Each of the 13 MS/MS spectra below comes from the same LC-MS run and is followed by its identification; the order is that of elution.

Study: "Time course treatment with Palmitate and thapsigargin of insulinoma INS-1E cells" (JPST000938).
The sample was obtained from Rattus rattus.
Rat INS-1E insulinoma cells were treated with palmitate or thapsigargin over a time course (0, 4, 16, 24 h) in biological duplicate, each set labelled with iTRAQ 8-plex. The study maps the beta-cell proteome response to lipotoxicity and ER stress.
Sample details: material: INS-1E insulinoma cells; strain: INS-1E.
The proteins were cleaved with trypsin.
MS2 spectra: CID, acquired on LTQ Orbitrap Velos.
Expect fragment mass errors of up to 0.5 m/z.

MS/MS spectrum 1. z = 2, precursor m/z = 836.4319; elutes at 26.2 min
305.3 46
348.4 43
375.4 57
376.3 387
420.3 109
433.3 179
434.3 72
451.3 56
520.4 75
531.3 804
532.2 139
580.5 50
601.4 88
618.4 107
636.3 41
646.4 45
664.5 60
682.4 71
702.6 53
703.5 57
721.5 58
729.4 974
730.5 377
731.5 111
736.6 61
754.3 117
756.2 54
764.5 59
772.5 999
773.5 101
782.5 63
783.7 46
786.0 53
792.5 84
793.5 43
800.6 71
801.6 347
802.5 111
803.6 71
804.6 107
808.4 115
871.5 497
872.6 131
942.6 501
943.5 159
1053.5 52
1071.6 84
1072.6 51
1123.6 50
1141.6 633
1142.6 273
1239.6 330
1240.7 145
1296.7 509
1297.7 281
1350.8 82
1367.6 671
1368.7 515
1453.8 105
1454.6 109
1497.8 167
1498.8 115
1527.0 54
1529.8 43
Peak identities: a1 at 348.4, b1 at 376.3, b2 at 433.3, b2 13C at 434.3, y5 at 531.3, y5 13C at 532.2, b4 at 601.4, y6 at 646.4, b6 at 801.6, b6 13C at 802.5, y8 at 871.5, y8 13C at 872.6, y9 at 942.6, y9 13C at 943.5, y10-H2O at 1053.5, y10 at 1071.6, y10 13C at 1072.6, b9-H2O at 1123.6, b9 at 1141.6, y11 at 1142.6, y12 at 1239.6, y12 13C at 1240.7, y13 at 1296.7, y13 13C at 1297.7, b13 at 1497.8, b13 13C at 1498.8
Candidate: (itraq8)-AGPAEAPQDAGIDR
Confidence in the match: confident
Runners-up: -
Molecular formula: C63[13C]7H114N21[15N]O25; Monoisotopic mass: 1670.8531 Da; Matched intensity: 51%; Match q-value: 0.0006; Residues the ladder does not order: P7-Q8, A10-D13

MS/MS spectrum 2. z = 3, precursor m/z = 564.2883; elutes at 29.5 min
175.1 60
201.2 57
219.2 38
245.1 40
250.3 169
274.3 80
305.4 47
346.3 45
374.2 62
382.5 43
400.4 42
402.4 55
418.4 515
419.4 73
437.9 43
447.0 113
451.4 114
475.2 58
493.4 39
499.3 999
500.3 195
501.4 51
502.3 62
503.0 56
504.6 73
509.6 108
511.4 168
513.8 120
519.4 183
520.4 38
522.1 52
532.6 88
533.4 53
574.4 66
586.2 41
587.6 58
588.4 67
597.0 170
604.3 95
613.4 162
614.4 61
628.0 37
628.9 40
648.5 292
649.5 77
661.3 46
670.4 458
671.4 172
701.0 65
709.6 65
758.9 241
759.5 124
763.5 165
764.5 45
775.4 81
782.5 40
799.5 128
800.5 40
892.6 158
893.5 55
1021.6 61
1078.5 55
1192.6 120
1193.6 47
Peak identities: y1 at 175.1, y4^2 at 250.3, y2 at 274.3, y7^2 at 400.4, y3 at 402.4, b1 at 418.4, b1 13C at 419.4, b5^2 at 447.0, y4 at 499.3, y4 13C at 500.3, b6^2 at 511.4, b2 at 519.4, b2 13C at 520.4, b8^2 at 597.0, y5 at 613.4, y5 13C at 614.4, b3 at 648.5, b3 13C at 649.5, y6 at 670.4, y6 13C at 671.4, b10^2 at 709.6, b11^2 at 758.9, b4 at 763.5, b4 13C at 764.5, y7-NH3 at 782.5, y7 at 799.5, y7 13C at 800.5, b5 at 892.6, b5 13C at 893.5, b6 at 1021.6, b7 at 1078.5, b8 at 1192.6, b8 13C at 1193.6
Candidate: (itraq8)-LTEDEEGNPQVR
Confidence in the match: confident
Runners-up: -
Molecular formula: C63[13C]7H115N20[15N]O27; Monoisotopic mass: 1689.8476 Da; Matched intensity: 73%; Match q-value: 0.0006; Residues the ladder does not order: none

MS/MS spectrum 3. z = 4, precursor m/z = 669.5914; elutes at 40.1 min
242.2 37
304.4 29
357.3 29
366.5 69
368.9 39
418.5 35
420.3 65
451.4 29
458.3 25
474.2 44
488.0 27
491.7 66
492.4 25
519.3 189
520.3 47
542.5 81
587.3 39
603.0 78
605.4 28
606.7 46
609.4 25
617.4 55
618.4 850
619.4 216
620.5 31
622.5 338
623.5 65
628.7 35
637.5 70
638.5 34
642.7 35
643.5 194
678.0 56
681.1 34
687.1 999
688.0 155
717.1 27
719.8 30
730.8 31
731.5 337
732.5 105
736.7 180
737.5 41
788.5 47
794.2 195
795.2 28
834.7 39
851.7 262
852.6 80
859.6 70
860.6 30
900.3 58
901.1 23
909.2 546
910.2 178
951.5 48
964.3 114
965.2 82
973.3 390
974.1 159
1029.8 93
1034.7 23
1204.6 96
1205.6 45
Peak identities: y2^2 at 304.4, y3^2 at 368.9, b1 at 420.3, b2 at 519.3, b2 13C at 520.3, y6^2 at 542.5, b8^2 at 603.0, b3 at 618.4, b3 13C at 619.4, y7^2 at 622.5, y8^2 at 687.1, b10^2 at 717.1, b4 at 731.5, b4 13C at 732.5, y9^2 at 736.7, y10^2 at 794.2, y11^2 at 851.7, b5 at 859.6, b5 13C at 860.6, y12^2 at 909.2, y13-H2O^2 or y13-NH3^2 at 964.3, y13^2 at 973.3, y14^2 at 1029.8, b8 at 1204.6, b8 13C at 1205.6
Candidate: (itraq8)-DVVIQDDDVEC(cam)TM(ox)VEK(itraq8)R
Confidence in the match: confident
Runners-up: -
Molecular formula: C97[13C]14H187N29[15N]2O40S2; Monoisotopic mass: 2674.3403 Da; Matched intensity: 72%; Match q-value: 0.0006; Residues the ladder does not order: T12-V14, K16-R17

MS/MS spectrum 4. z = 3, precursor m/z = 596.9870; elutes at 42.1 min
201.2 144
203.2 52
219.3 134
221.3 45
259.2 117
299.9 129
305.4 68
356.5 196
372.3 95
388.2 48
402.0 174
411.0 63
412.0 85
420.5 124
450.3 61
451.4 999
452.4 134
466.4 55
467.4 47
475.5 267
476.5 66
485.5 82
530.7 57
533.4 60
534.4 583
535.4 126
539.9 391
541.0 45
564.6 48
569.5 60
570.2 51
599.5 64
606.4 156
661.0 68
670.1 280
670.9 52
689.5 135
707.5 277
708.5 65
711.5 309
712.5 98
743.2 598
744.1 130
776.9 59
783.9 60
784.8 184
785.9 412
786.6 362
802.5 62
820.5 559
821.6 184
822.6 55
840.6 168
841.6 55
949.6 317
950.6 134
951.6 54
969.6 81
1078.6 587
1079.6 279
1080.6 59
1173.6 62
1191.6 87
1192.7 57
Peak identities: y2^2 at 299.9, y3^2 at 356.5, b5-H2O^2 at 402.0, b5^2 at 411.0, y1 at 451.4, y1 13C at 452.4, b6-H2O^2 at 466.4, b6^2 at 475.5, y5^2 at 485.5, b7^2 at 539.9, b3 at 606.4, b9-H2O^2 at 661.0, b9^2 at 670.1, b4-H2O at 689.5, b4 at 707.5, b4 13C at 708.5, y3 at 711.5, y3 13C at 712.5, b5-H2O at 802.5, b5 at 820.5, b5 13C at 821.6, y4 at 840.6, y4 13C at 841.6, b6 at 949.6, b6 13C at 950.6, y5 at 969.6, b7 at 1078.6, b7 13C at 1079.6, b8-H2O at 1173.6, b8 at 1191.6, b8 13C at 1192.7
Candidate: (itraq8)-DGETLEELM(ox)K(itraq8)
Confidence in the match: confident
Runners-up: -
Molecular formula: C62[13C]14H129N17[15N]2O27S; Monoisotopic mass: 1787.9436 Da; Matched intensity: 61%; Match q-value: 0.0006; Residues the ladder does not order: D1-E3

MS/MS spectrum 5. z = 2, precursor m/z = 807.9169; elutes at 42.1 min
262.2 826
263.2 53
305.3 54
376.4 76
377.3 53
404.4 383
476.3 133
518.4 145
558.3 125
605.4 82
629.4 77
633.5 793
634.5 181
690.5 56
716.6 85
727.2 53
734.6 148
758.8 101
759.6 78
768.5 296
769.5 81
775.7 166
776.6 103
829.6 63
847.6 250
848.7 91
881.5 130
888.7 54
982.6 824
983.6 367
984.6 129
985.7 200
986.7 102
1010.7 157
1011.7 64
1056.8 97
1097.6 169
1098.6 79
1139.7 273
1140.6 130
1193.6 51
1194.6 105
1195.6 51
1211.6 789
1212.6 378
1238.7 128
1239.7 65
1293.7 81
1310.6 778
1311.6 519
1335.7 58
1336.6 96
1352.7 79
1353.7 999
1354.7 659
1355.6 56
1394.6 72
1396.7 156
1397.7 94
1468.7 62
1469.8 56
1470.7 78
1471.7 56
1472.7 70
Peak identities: y2 at 262.2, a1 at 376.4, y3 at 377.3, b1 at 404.4, y4 at 476.3, b2 at 518.4, y5 at 605.4, b3 at 633.5, b3 13C at 634.5, b4-H2O at 716.6, b4 at 734.6, y6 at 768.5, y6 13C at 769.5, b5-H2O at 829.6, b5 at 847.6, b5 13C at 848.7, y7 at 881.5, y8 at 982.6, y8 13C at 983.6, b6 at 1010.7, b6 13C at 1011.7, y9 at 1097.6, y9 13C at 1098.6, b7 at 1139.7, b7 13C at 1140.6, y10-H2O at 1193.6, y10-NH3 at 1194.6, y10-NH3 13C at 1195.6, y10 at 1211.6, y10 13C at 1212.6, b8 at 1238.7, b8 13C at 1239.7, b9-H2O at 1335.7, b9 at 1353.7, b9 13C at 1354.7
Candidate: (itraq8)-VNDTIYEVDSR
Confidence in the match: confident
Runners-up: -
Molecular formula: C62[13C]7H111N18[15N]O25; Monoisotopic mass: 1613.8204 Da; Matched intensity: 71%; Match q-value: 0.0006; Residues the ladder does not order: S10-R11

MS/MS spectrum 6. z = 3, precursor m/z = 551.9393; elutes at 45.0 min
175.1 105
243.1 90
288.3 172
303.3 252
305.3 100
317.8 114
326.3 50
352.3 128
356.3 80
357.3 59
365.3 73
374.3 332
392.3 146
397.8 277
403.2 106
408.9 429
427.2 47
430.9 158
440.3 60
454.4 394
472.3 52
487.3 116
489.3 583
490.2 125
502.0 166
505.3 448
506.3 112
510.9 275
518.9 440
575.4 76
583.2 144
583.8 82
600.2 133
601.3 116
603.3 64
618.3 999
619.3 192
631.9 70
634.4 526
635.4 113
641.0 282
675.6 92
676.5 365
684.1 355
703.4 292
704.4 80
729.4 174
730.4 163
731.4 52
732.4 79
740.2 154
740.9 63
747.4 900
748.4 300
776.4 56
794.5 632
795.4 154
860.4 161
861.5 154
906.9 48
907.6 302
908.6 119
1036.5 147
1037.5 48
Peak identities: y1 at 175.1, y2 at 303.3, y3-H2O at 356.3, y6-H2O^2 at 365.3, y3 at 374.3, b1 at 392.3, y7^2 at 430.9, b5^2 at 454.4, y4-NH3 at 472.3, b2-H2O at 487.3, y4 at 489.3, y4 13C at 490.2, y8-H2O^2 at 502.0, b2 at 505.3, b2 13C at 506.3, y8^2 at 510.9, b6^2 at 518.9, y9^2 at 575.4, y5 at 618.3, y5 13C at 619.3, b3 at 634.4, b3 13C at 635.4, b8^2 at 641.0, b9^2 at 676.5, y6-H2O at 729.4, b10^2 at 740.2, y6 at 747.4, y6 13C at 748.4, b4-H2O at 776.4, b4 at 794.5, b4 13C at 795.4, y7 at 860.4, b5 at 907.6, b5 13C at 908.6, b6 at 1036.5, b6 13C at 1037.5
Candidate: (itraq8)-SIEC(cam)LEEDAQR
Confidence in the match: confident
Runners-up: -
Molecular formula: C60[13C]7H112N19[15N]O26S; Monoisotopic mass: 1652.7983 Da; Matched intensity: 73%; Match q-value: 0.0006; Residues the ladder does not order: none

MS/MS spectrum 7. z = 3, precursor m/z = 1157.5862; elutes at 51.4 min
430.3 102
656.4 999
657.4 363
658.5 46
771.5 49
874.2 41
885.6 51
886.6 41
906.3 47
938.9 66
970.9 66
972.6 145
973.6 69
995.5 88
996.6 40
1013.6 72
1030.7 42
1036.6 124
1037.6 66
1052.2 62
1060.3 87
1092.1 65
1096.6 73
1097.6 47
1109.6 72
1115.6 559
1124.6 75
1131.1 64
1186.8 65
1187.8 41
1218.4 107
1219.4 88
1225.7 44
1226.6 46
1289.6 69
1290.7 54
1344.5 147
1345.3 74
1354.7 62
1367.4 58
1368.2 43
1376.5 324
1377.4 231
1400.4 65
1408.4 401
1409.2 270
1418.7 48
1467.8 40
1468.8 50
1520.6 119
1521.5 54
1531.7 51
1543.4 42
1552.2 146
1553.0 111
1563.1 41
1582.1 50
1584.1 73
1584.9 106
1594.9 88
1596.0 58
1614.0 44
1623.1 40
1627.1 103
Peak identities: y4 at 430.3, y6 at 656.4, y6 13C at 657.4, y7 at 771.5, y8 at 885.6, y9-H2O at 995.5, y9 at 1013.6, b6 at 1036.6, b6 13C at 1037.6, y18^2 at 1218.4, y11 at 1289.6, y11 13C at 1290.7, b18^2 at 1408.4, y12 at 1418.7, b7 at 1468.8, y13 at 1531.7
Candidate: (ac)-M(ox)EGLK(itraq8)DK(itraq8)TLQELEEM(ox)QNDPEAIAR
Confidence in the match: probable
Runners-up: -
Molecular formula: C132[13C]14H244N38[15N]2O52S2; Monoisotopic mass: 3469.7530 Da; Matched intensity: 38%; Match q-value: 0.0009; Residues the ladder does not order: M1-D6, T8-E11, E14-M15, P19-E20, A21-R24

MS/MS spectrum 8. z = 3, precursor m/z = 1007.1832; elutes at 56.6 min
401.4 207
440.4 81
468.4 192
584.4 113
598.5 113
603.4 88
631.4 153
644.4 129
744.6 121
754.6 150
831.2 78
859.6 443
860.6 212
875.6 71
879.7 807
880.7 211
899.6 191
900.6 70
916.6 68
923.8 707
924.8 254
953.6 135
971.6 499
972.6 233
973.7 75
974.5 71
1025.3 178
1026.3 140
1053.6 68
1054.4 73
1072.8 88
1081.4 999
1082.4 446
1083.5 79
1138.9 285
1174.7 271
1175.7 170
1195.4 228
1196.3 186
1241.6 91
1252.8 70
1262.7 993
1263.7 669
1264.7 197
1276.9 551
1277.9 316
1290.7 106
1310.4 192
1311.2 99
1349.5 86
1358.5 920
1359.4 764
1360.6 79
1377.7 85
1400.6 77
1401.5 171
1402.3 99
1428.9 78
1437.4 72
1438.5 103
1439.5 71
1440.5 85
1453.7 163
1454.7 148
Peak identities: y3 at 401.4, a1 at 440.4, b1 at 468.4, a2 at 603.4, b2 at 631.4, y5 at 644.4, b3 at 744.6, b4 at 859.6, b4 13C at 860.6, b13^2 at 879.7, y16^2 at 923.8, y8-H2O at 953.6, y8 at 971.6, y8 13C at 972.6, b15^2 at 1025.3, y19^2 at 1081.4, y20^2 at 1138.9, b7 at 1174.7, b7 13C at 1175.7, y21^2 at 1195.4, b19^2 at 1252.8, y10 at 1262.7, y10 13C at 1263.7, y22^2 at 1276.9, b20^2 at 1310.4, y11 at 1377.7
Candidate: (itraq8)-YYLDSLDRIGAADYQPTEQDILR
Confidence in the match: confident
Runners-up: -
Molecular formula: C127[13C]7H207N34[15N]O44; Monoisotopic mass: 3018.5241 Da; Matched intensity: 58%; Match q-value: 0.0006; Residues the ladder does not order: S5-D7, R8-A12, Y14-Q15, P16-E18, I21-R23

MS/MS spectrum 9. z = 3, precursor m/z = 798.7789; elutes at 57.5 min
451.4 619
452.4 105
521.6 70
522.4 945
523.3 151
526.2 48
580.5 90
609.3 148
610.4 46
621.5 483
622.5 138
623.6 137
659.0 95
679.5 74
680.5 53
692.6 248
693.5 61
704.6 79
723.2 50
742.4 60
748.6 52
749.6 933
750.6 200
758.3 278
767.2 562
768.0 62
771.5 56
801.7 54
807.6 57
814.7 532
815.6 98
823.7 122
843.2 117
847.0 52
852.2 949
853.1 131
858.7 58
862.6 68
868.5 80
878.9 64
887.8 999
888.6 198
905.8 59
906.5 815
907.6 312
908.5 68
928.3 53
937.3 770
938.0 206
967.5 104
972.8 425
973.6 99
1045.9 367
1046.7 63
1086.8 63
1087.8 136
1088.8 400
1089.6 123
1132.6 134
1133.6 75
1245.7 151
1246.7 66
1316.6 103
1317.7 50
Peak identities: y1 at 451.4, y1 13C at 452.4, y2 at 522.4, y2 13C at 523.3, y3 at 621.5, y3 13C at 622.5, b9^2 at 659.0, y4 at 692.6, y4 13C at 693.5, y5 at 749.6, y5 13C at 750.6, b11^2 at 767.2, b4 at 807.6, b12-H2O^2 at 814.7, b12^2 at 823.7, b13-H2O^2 at 843.2, b13^2 at 852.2, y6 at 862.6, b14^2 at 887.8, b5 at 906.5, b5 13C at 907.6, b15^2 at 937.3, b16^2 at 972.8, b7 at 1132.6, b7 13C at 1133.6, b8 at 1245.7, b8 13C at 1246.7, b9 at 1316.6, b9 13C at 1317.7
Candidate: (itraq8)-DLNC(cam)VPEIADTLGAVAK(itraq8)
Confidence in the match: confident
Runners-up: -
Molecular formula: C90[13C]14H176N26[15N]2O33S; Monoisotopic mass: 2393.3086 Da; Matched intensity: 73%; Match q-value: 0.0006; Residues the ladder does not order: D1-C4, P6-E7, D10-T11

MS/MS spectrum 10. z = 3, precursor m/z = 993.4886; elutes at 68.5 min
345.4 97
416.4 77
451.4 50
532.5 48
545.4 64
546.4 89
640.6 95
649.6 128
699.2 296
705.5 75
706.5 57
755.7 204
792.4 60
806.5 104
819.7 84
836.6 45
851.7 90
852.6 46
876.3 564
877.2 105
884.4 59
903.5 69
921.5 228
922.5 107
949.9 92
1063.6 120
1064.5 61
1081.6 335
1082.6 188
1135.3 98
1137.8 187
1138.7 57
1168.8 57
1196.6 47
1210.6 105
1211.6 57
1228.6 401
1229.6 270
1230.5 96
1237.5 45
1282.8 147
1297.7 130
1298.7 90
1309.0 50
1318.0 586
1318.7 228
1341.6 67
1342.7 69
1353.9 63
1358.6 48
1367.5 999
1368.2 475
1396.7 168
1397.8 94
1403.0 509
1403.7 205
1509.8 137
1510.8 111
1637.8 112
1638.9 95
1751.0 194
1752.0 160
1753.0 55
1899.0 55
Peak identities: y3 at 345.4, y4 at 416.4, y5 at 545.4, b2 at 546.4, b9^2 at 649.6, y6 at 705.5, b11^2 at 755.7, y13^2 at 792.4, y7 at 806.5, b12^2 at 819.7, b13^2 at 876.3, y8-H2O at 903.5, y8 at 921.5, y8 13C at 922.5, y16^2 or b14^2 at 949.9, b7-H2O at 1063.6, b7 or y9 at 1081.6, b17^2 at 1137.8, b8 at 1168.8, y10-H2O at 1210.6, y10 at 1228.6, y10 13C at 1229.6, b9 at 1297.7, b9 13C at 1298.7, b20^2 at 1318.0, y11 at 1341.6, y11 13C at 1342.7, b21^2 at 1367.5, b10 at 1396.7, b10 13C at 1397.8, b22^2 at 1403.0, b11 at 1509.8, b11 13C at 1510.8, b12 at 1637.8, b12 13C at 1638.9, b13 at 1751.0, b13 13C at 1752.0
Candidate: (itraq8)-LQTGFTESEVLQIFC(cam)DTC(cam)EAVAR
Confidence in the match: confident
Runners-up: -
Molecular formula: C121[13C]7H204N33[15N]O43S2; Monoisotopic mass: 2977.4468 Da; Matched intensity: 71%; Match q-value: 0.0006; Residues the ladder does not order: L1-Q2, T3-S8, F14-C15

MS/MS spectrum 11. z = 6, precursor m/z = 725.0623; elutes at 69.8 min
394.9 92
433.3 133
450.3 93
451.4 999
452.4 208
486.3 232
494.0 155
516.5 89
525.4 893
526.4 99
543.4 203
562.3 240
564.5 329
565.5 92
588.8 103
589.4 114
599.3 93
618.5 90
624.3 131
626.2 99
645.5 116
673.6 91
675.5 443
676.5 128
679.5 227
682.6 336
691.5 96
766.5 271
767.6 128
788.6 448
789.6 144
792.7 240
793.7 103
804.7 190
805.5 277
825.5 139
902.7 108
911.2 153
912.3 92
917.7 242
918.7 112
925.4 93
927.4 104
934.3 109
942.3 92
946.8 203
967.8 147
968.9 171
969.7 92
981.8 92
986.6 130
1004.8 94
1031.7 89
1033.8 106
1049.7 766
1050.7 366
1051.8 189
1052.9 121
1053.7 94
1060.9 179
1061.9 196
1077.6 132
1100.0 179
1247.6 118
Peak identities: b1 at 433.3, y1 at 451.4, y1 13C at 452.4, y7^2 at 525.4, b2 at 562.3, y2 at 564.5, y2 13C at 565.5, b3 at 675.5, b3 13C at 676.5, y3 at 679.5, y4 at 766.5, y4 13C at 767.6, b4 at 788.6, b4 13C at 789.6, b5 at 917.7, b5 13C at 918.7, y7-H2O at 1031.7, y7 at 1049.7, y7 13C at 1050.7, b6 at 1077.6
Candidate: (itraq8)-QELIEC(cam)VANSDEQLGELFLEEK(itraq8)IPSVSDLK(itraq8)
Confidence in the match: probable
Runners-up: -
Molecular formula: C170[13C]21H314N45[15N]3O63S; Monoisotopic mass: 4344.3179 Da; Matched intensity: 51%; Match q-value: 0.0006; Residues the ladder does not order: V7-I23, P24-V26

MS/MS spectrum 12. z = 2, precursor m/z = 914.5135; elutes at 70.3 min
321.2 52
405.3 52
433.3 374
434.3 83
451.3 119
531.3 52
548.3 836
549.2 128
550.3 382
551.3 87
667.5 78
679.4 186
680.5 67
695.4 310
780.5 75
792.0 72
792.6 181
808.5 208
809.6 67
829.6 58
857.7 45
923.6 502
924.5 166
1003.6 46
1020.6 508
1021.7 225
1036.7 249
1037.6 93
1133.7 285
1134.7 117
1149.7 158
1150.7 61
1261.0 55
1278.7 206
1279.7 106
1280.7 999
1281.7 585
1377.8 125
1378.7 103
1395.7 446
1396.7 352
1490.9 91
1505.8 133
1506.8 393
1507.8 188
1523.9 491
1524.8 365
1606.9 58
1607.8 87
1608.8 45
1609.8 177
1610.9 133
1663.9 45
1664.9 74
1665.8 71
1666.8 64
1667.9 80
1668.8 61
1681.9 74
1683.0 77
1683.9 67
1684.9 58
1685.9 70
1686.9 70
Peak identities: y2-NH3 at 321.2, a1 at 405.3, b1 at 433.3, y3 at 451.3, b2-NH3 at 531.3, b2 at 548.3, b2 13C at 549.2, y4 at 550.3, y4 13C at 551.3, a3 at 667.5, y5 at 679.4, y5 13C at 680.5, b3 at 695.4, a4 at 780.5, y6 at 792.6, b4 at 808.5, b4 13C at 809.6, b5 at 923.6, b5 13C at 924.5, y8-NH3 at 1003.6, y8 at 1020.6, y8 13C at 1021.7, b6 at 1036.7, b6 13C at 1037.6, y9 at 1133.7, y9 13C at 1134.7, b7 at 1149.7, b7 13C at 1150.7, b8 at 1278.7, b8 13C at 1279.7, y10 at 1280.7, y10 13C at 1281.7, b9 at 1377.8, y11 at 1395.7, y11 13C at 1396.7, b10 at 1490.9
Candidate: (itraq8)-QDFIDLIEVIYR
Confidence in the match: confident
Runners-up: -
Molecular formula: C78[13C]7H134N19[15N]O24; Monoisotopic mass: 1827.0085 Da; Matched intensity: 72%; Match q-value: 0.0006; Residues the ladder does not order: Y11-R12

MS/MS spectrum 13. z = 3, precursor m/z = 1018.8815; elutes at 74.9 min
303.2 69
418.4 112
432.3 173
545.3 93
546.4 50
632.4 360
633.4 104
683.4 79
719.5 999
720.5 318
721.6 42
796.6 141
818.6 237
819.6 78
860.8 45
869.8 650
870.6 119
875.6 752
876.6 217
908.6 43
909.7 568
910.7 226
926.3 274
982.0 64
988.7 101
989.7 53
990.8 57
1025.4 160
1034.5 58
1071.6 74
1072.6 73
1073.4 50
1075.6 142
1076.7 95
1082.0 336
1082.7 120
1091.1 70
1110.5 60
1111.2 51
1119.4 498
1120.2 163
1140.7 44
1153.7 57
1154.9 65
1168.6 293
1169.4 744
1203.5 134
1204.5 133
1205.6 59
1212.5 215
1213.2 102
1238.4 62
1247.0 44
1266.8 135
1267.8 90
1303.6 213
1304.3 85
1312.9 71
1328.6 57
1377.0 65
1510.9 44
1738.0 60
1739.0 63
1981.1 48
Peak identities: y2 at 303.2, b1 at 418.4, y3 at 432.3, y4 at 545.3, y5 at 632.4, y5 13C at 633.4, y6 at 719.5, y6 13C at 720.5, b5 at 796.6, y7 at 818.6, y7 13C at 819.6, b13^2 at 869.8, y8 at 875.6, y8 13C at 876.6, b6 at 909.7, b6 13C at 910.7, b14^2 at 926.3, y9 or b7-H2O at 988.7, b15^2 at 990.8, y18^2 or b16-H2O^2 at 1025.4, y10 at 1075.6, y10 13C at 1076.7, b17-H2O^2 at 1082.0, b18^2 at 1119.4, b8 at 1153.7, b19^2 at 1168.6, b20-H2O^2 or y21^2 at 1203.5, b20^2 at 1212.5, y22-H2O^2 at 1238.4, b9 at 1266.8, b9 13C at 1267.8, b23^2 at 1377.0, b11 at 1510.9, b13 at 1738.0, b13 13C at 1739.0
Candidate: (itraq8)-ISGSFLPFLDENLLESLGVSSLEQR
Confidence in the match: confident
Runners-up: -
Molecular formula: C130[13C]7H220N33[15N]O44; Monoisotopic mass: 3053.6228 Da; Matched intensity: 73%; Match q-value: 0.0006; Residues the ladder does not order: S2-F5, P7-F8, D10-E11, N12-L13, S16-L17, Q24-R25